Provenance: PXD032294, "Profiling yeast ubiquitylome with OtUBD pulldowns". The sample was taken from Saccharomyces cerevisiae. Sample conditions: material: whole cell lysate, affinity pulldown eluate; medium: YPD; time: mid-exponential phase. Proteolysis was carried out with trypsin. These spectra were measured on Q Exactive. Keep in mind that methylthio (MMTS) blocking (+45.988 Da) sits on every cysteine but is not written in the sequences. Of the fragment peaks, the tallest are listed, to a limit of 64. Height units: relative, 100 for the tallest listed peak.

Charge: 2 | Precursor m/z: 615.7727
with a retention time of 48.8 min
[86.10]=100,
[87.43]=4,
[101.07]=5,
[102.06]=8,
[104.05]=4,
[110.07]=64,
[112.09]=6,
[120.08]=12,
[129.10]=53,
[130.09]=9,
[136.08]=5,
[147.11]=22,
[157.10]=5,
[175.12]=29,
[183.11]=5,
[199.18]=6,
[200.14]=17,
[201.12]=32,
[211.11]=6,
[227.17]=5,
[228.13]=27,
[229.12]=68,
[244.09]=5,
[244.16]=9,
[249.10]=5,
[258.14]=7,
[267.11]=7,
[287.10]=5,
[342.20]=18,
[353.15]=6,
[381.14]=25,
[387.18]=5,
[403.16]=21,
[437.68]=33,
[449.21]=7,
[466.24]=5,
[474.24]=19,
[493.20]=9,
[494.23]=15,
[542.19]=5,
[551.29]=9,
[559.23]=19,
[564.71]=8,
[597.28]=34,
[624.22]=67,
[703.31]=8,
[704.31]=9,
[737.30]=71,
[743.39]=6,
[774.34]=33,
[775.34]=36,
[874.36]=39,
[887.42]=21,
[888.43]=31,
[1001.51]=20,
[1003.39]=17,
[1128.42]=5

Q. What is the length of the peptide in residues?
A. Its length is 10 residues.

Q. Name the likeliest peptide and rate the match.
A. INEHLNEGCR (confidence 99%)

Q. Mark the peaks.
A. 86.10: imm. L/I; 102.06: imm. E; 110.07: imm. H; 112.09: imm. R-NH3; 175.12: y1; 200.14: a2; 211.11: b2-NH3; 228.13: b2; 244.09: internal-NE; 249.10: internal-EH-H2O; 267.11: internal-EH; 381.14: y3; 437.68: y7²⁺; 466.24: a4; 493.20: y8-H2O²⁺; 494.23: b4; 559.23: y9²⁺; 624.22: y5; 737.30: y6; 874.36: y7

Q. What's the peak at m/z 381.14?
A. The signal at m/z 381.14 is annotated y3: the last 3 residues (GCR), charge 1+.

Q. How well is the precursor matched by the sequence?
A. Calculation gives m/z 615.7713, hence an error of +2.2 ppm.

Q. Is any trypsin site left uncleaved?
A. Count: 0.

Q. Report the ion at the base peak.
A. The peak at m/z 86.10 belongs to imm. L/I, i.e. the immonium ion of leucine or isoleucine.